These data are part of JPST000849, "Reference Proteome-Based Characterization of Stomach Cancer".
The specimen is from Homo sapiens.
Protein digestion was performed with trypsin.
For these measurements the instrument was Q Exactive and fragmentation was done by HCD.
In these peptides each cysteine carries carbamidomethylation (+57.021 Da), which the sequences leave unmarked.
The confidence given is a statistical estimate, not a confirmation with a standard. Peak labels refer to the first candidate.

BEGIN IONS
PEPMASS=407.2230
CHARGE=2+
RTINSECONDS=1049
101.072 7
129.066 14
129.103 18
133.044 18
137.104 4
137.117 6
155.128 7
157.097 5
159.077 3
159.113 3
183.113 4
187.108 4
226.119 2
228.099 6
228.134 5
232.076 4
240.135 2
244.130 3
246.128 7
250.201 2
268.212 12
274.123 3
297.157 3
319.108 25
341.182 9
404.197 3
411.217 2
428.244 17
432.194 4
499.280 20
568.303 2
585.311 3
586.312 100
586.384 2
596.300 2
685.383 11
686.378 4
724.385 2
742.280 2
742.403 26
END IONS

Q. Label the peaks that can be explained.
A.
155.128,y1 +K[+8.0142]
268.212,y2 +I
428.244,y3 +C
499.280,y4 +A
586.312,y5 +S
685.383,y6 +V
742.403,y7 +G
129.066,b2 +AG
228.134,b3 +V
137.117,y1-H2O
250.201,y2-H2O
411.217,y3-NH3
568.303,y5-H2O
297.157,b4-H2O
101.072,a2
129.103,int GV-CO
157.097,int GV
159.077,int SA
159.113,int VS-CO
187.108,int VS
226.119,int GVS-H2O
232.076,int AC
244.130,int GVS
246.128,int CI-CO
274.123,int CI
319.108,int SAC
432.194,int SACI
133.044,immonium C(cam)

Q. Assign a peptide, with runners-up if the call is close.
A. AGVSACIK[+8.0142]
Confidence in the match: firm, 99%
Not ruled out: -

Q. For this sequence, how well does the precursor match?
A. Calculated m/z: 407.2226; error: +1.1 ppm.

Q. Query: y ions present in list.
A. y1, y2, y3, y4, y5, y6 and y7.

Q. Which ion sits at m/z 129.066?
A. The peak at m/z 129.066 is the ion b2, which here means the first 2 residues (AG), charge 1+.